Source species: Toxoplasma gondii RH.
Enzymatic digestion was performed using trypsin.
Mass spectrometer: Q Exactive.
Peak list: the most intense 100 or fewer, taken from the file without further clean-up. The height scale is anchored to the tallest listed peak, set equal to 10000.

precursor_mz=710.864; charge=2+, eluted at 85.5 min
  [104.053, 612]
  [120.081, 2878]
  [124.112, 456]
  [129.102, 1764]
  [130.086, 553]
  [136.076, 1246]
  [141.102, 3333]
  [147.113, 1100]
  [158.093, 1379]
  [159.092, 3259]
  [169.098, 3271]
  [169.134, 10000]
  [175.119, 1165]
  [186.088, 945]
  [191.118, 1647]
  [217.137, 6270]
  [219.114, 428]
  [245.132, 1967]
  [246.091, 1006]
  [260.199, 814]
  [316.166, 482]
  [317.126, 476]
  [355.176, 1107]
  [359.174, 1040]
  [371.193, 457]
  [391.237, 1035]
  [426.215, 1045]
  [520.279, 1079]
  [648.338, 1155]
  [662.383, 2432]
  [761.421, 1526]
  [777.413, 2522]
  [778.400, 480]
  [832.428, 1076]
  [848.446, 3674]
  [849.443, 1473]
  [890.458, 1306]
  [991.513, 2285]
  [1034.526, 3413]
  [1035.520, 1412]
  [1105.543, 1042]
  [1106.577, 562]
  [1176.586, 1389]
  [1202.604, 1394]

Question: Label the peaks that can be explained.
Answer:
147.113	y1 +K
260.199	y2 +L
391.237	y3 +M
520.279	y4 +E
648.338	y5 +Q
761.421	y6 +I
890.458	y7 +E
991.513	y8 +T
1176.586	y10 +NA
245.132	b2 +LM
359.174	b3 +N
129.102	y1-H2O
130.086	y1-NH3
217.137	a2
317.126	internal-MNA
371.193	internal-EIQ
104.053	M immonium

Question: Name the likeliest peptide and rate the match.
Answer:
#1 LMNATEIQEMLK [99%]
Another precursor seems to contribute: AFPAWADTSVLSR/2 at m/z 710.87, with y1 175.119, b2 219.114, b3 316.166, y6 662.383, y7 777.413, y8 848.446, y9 1034.526